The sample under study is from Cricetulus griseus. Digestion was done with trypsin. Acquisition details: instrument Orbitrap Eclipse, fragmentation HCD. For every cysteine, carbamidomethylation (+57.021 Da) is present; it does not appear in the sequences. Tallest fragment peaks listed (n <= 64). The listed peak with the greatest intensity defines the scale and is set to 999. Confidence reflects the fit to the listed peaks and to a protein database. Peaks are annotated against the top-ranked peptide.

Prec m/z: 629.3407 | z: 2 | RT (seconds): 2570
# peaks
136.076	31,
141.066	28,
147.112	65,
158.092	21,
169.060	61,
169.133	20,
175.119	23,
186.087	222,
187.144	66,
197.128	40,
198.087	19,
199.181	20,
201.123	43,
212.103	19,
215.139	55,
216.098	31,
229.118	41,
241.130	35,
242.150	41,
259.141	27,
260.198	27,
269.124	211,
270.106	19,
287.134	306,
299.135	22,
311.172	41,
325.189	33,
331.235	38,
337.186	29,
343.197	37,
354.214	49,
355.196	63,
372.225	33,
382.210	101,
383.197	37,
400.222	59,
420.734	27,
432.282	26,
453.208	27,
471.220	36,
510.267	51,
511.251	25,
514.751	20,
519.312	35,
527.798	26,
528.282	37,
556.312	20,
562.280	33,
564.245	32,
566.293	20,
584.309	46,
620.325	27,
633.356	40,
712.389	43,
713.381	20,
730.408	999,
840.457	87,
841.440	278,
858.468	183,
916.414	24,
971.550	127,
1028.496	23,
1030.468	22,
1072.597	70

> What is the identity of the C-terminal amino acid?
K (lysine).

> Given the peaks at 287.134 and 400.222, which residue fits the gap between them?
The spacing of 113.088 matches leucine or isoleucine (L/I), whose residue mass is 113.084.

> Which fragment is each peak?
mz,ion
730.408,y7
287.134,b3
841.440,y8-NH3
186.087,b2
269.124,b3-H2O
858.468,y8
971.550,y9
382.210,b4-H2O
840.457,y8-H2O
1072.597,y10
187.144,int TL-CO
147.112,y1
169.060,b2-NH3
400.222,b4
215.139,int TL
510.267,b5-H2O
242.150,int LQ
197.128,int TL-H2O
633.356,y6
331.235,y3
528.282,b5
343.197,int TLQ
471.220,int PNSTA
519.312,y5
325.189,int TLQ-H2O
372.225,a4
216.098,int NT
260.198,y2
420.734,y8-H2O++
259.141,a3
527.798,y10-H2O++
432.282,y4
511.251,b5-NH3
299.135,int PNS
158.092,a2
713.381,y7-NH3
198.087,int NT-H2O
270.106,b3-NH3
212.103,int PN

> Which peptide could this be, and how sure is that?
* ANTLQPNSTALK - 99%